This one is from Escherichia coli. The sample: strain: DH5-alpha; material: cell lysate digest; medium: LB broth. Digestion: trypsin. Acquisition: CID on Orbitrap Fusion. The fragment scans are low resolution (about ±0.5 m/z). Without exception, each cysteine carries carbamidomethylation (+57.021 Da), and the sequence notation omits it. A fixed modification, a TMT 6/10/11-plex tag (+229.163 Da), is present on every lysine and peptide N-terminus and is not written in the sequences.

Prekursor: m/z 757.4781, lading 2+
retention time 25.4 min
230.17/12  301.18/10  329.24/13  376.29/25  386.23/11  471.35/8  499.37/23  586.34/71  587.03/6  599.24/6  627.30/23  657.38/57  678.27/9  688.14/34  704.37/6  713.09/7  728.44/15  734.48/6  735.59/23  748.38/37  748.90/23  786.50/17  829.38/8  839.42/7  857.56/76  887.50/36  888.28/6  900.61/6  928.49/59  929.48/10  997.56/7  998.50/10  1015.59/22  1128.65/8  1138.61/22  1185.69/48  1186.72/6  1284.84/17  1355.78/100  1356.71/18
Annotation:
  376.29 y1 +K
  586.34 y3 +PL
  657.38 y4 +A
  786.50 y5 +E
  887.50 y6 +T
  1015.59 y7 +Q
  1128.65 y8 +L
  1185.69 y9 +G
  329.24 b1 +V
  386.23 b2 +G
  499.37 b3 +L
  627.30 b4 +Q
  728.44 b5 +T
  857.56 b6 +E
  928.49 b7 +A
  1138.61 b9 +PL
  998.50 y7-17
  839.42 b6-18
  301.18 a1
  900.61 a7
  471.35 a3 or y2-18
  748.38 precursor-18(2+)
  929.48 b7 13C
  1186.72 y9 13C
Likeliest peptide: VGLQTEAPLK
Estimated probability: 99%
Alternatives: n/a
PTMs: only the fixed ones
Chemical formula: C63[13C]8H122N14[15N]2O19
Precursor mass error: +8.9 ppm
Share of listed intensity explained: 68%
Cleavages seen: 8 of 9
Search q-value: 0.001
Species: Escherichia coli
Observed mass: 1512.942 Da
Termini: one end was not made by the enzyme
Order not fixed by the main ion series: P8-L9